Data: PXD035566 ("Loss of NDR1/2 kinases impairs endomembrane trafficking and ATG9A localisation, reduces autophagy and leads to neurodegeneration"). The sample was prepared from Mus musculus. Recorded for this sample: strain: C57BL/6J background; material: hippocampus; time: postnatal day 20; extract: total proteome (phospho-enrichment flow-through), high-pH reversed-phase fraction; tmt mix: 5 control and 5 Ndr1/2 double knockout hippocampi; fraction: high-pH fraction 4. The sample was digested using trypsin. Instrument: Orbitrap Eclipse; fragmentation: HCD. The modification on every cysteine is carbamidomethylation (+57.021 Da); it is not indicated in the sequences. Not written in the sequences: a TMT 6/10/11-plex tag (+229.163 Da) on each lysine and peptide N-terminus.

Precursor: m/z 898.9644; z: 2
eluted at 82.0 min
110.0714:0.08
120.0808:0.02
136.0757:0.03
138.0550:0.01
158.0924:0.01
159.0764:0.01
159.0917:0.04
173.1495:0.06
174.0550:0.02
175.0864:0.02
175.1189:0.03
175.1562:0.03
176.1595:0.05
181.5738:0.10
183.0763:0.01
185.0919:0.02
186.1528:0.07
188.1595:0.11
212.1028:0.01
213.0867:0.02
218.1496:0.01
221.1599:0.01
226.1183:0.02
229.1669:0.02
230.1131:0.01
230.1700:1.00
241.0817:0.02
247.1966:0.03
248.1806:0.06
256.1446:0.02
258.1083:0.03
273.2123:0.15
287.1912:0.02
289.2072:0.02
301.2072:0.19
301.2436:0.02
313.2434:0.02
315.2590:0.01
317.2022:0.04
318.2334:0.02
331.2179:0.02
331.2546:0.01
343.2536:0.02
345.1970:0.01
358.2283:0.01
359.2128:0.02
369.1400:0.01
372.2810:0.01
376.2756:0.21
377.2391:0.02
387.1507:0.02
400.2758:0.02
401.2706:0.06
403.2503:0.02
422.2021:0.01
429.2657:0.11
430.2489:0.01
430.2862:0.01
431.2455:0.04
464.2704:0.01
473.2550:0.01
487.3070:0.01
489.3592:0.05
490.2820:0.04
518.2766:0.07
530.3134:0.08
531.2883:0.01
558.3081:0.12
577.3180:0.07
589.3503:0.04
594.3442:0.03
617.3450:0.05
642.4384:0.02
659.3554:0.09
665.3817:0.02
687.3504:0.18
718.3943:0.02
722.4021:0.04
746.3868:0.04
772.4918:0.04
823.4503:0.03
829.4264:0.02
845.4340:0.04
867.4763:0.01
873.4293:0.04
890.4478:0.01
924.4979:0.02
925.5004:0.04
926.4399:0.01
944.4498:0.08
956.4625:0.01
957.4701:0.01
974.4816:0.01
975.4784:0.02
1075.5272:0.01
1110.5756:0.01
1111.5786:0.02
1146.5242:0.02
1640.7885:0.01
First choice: AQEEWTTGAW[+31.9898]K
P(correct): 90%
Modifications: dioxidation on W10
Calculated monoisotopic mass: 1795.9147 Da
Precursor error: -0.2 ppm
Backbone bonds with an ion: 10 of 10
Protein match: Secretory carrier-associated membrane protein 5 (Scamp5, Q9JKD3)
Residues: 186-196
Organism: Mus musculus
Neutral mass: 1795.914 Da
Fragment assignments:
376.2756 → y1
594.3442 → y2
665.3817 → y3
722.4021 → y4
823.4503 → y5
924.4979 → y6
1110.5756 → y7
301.2072 → b1
429.2657 → b2
558.3081 → b3
687.3504 → b4
873.4293 → b5
974.4816 → b6
1075.5272 → b7
577.3180 → y2-NH3
956.4625 → b6-H2O
273.2123 → a1
401.2706 → a2
530.3134 → a3
659.3554 → a4
845.4340 → a5
890.4478 → precursor-NH3²⁺
212.1028 → internal TGA-H2O
230.1131 → internal TGA
369.1400 → internal QEE-H2O
387.1507 → internal QEE
159.0917 → Imm-W
230.1700 → cleaved tag
957.4701 → b6-H2O iso1